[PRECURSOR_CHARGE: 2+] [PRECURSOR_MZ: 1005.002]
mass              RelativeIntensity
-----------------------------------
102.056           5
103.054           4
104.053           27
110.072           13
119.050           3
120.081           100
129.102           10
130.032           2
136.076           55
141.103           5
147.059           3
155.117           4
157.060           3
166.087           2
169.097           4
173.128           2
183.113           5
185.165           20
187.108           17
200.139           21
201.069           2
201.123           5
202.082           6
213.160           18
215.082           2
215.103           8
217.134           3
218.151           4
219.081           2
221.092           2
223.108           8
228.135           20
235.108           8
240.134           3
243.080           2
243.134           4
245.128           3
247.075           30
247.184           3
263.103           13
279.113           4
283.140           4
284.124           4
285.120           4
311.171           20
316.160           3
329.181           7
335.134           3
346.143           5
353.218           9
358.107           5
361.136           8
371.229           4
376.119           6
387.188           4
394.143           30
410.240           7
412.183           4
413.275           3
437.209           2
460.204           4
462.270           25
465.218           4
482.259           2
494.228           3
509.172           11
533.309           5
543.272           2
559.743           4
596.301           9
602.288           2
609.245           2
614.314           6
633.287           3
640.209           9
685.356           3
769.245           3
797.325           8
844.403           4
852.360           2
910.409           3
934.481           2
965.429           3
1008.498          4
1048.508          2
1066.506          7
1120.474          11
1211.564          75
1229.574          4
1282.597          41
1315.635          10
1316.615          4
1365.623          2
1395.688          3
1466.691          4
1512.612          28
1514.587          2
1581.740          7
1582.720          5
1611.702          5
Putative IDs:
  NITVN[Deamidated]AIAPGFISTDMTDK, probability 0.99
Theoretical neutral mass: 2007.9823 Da
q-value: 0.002
Protein: 3-oxoacyl-[acyl-carrier-protein] reductase FabG (fabG, P51831)
Species: Bacillus subtilis
Fragment annotation:
494.228 → y_4
609.245 → y_5
797.325 → y_7
910.409 → y_8
1211.564 → y_11
1282.597 → y_12
1395.688 → y_13
1466.691 → y_14
1581.740 → y_15
228.135 → b_2
329.181 → b_3
543.272 → b_5
614.314 → b_6
129.102 → y_1-H2O
633.287 → y_12-NH3^2
311.171 → b_3-H2O
410.240 → b_4-H2O
596.301 → b_6-H2O
200.139 → a_2
353.218 → int. AIAP
387.188 → int. TVN[Deamidated]A
104.053 → imm. M
120.081 → imm. F

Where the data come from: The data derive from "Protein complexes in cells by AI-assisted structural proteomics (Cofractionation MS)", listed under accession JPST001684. The specimen is from Bacillus subtilis subsp. subtilis str. 168. Experimental condition: strain: 168. The peptides come from proteins digested with trypsin. What were the spectra measured on? Q Exactive.